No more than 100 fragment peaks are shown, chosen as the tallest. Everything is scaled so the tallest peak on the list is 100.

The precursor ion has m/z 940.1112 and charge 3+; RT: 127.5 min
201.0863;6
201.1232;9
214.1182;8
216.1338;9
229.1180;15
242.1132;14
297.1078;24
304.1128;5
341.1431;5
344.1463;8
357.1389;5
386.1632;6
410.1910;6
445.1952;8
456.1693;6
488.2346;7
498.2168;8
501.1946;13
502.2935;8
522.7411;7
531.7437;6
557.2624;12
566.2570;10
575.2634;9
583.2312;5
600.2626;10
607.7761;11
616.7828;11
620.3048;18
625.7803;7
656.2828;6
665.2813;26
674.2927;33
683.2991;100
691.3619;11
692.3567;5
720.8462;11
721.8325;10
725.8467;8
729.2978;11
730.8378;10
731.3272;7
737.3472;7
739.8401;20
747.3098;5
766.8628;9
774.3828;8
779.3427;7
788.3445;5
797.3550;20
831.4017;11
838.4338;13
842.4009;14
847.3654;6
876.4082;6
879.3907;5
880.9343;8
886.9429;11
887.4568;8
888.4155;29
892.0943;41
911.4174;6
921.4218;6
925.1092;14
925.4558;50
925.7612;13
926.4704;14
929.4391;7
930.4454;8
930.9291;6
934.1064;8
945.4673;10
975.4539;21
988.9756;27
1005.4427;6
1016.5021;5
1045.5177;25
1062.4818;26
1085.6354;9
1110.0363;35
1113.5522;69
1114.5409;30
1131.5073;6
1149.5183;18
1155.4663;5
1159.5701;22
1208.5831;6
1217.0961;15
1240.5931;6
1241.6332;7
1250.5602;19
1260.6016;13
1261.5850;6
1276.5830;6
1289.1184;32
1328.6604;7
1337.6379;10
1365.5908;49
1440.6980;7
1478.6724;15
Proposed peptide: [Carbamidomethyl]-SPGSDVELSETTTESKPSSPQDLVDR (favoured, 65%)
Ions assigned: 214.12: a2, 242.11: b2, 341.14: int(PQD), 344.15: int(DVE), 357.14: int(PGSD), 386.16: b4, 501.19: b5, 502.29: y4, 600.26: b6, 720.85: y13-NH3++, 729.30: b7, 842.40: b8, 880.93: y16++, 892.09: y25+++, 911.42: b9-H2O, 934.11: precursor-H2O+++, 945.47: y17++, 988.98: y18++, 1016.50: y9, 1045.52: y19++, 1110.04: y20++, 1113.55: y10, 1159.57: y21++, 1208.58: y22-NH3++, 1217.10: y22++, 1241.63: y11, 1260.60: y23++, 1289.12: y24++, 1337.64: y25++, 1440.70: y13-NH3

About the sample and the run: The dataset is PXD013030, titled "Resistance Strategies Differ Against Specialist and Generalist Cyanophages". Conditions of this sample: organism: Synechococcus; treatment: cyanophage infection. The protein sample was treated with trypsin for digestion. The mass spectrometer used was Q Exactive, with HCD as the fragmentation method.